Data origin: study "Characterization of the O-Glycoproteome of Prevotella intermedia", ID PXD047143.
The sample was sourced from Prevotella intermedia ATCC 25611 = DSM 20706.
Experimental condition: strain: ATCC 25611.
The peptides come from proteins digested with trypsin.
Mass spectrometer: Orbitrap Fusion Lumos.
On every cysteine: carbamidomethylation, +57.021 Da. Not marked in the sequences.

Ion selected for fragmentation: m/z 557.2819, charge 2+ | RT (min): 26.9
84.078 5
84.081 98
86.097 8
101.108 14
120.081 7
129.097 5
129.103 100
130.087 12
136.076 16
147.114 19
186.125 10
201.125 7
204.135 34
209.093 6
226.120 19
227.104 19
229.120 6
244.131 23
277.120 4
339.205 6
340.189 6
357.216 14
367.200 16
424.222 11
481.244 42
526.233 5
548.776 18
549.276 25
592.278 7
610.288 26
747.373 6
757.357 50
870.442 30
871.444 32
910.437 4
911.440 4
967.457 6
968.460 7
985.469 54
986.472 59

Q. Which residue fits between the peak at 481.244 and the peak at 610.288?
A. Observed 129.044, residue mass 129.043, matched to glutamate (E).

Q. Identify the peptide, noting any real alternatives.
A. KDIFEGGYGK (confident, 99%)

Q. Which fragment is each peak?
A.
129.103  y1-H2O
84.081  imm. K-NH3
986.472  y9 iso1
985.469  y9
757.357  y7
481.244  y5
204.135  y2
871.444  y8 iso1
870.442  y8
610.288  y6
549.276  precursor-NH3²⁺ iso1
244.131  b2
227.104  b2-NH3
147.114  y1
226.120  b2-H2O
548.776  precursor-NH3²⁺
136.076  imm. Y
367.200  y3
357.216  b3
101.108  a1
130.087  y1-NH3
424.222  y4
186.125  y2-H2O
86.097  imm. L/I
592.278  y6-H2O
968.460  b9 iso1
201.125  int(DI-CO)
120.081  imm. F
339.205  b3-H2O
229.120  int(DI)
747.373  b7
340.189  b3-NH3
967.457  b9
277.120  int(FE)
911.440  b8 iso1
910.437  b8

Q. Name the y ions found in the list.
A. y1, y2, y3, y4, y5, y6, y7, y8 and y9.